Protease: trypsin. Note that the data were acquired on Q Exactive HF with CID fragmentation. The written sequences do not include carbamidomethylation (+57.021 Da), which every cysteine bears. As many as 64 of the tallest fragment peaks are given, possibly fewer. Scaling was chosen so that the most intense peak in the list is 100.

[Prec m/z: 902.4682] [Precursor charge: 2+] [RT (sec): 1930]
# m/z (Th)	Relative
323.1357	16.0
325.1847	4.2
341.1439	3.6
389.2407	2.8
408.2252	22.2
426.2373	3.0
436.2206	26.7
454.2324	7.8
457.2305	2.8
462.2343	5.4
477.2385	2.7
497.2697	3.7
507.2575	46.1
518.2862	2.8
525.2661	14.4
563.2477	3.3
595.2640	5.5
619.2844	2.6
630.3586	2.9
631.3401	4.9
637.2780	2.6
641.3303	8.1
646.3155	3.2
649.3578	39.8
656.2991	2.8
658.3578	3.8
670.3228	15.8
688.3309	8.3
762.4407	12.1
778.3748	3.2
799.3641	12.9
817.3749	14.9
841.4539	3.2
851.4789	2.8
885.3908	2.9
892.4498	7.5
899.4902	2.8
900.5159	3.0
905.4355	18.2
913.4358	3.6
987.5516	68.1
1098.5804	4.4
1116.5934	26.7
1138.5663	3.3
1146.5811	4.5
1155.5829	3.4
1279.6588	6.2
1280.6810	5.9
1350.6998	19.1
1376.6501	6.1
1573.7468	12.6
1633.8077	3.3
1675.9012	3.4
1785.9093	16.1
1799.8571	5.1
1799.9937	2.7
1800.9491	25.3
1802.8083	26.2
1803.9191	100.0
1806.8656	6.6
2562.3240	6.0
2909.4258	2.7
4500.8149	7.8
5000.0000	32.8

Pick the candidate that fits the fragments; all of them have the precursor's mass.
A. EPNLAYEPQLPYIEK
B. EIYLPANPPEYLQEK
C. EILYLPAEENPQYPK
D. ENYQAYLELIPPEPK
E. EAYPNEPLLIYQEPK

Answer: A

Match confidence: near certain
Fragment matches:
* 389.2407 = y3 +IEK
* 649.3578 = y5 +PY
* 762.4407 = y6 +L
* 987.5516 = y8 +PQ
* 1116.5934 = y9 +E
* 1279.6588 = y10 +Y
* 1350.6998 = y11 +A
* 341.1439 = b3 +EPN
* 454.2324 = b4 +L
* 525.2661 = b5 +A
* 688.3309 = b6 +Y
* 817.3749 = b7 +E
* 631.3401 = y5-H2O
* 1098.5804 = y9-H2O
* 323.1357 = b3-H2O
* 436.2206 = b4-H2O
* 507.2575 = b5-H2O
* 670.3228 = b6-H2O
* 799.3641 = b7-H2O
* 426.2373 = a4
* 497.2697 = a5
* 1803.9191 = p
* 325.1847 = int PNL
* 462.2343 = int NLAY
* 477.2385 = int LAYE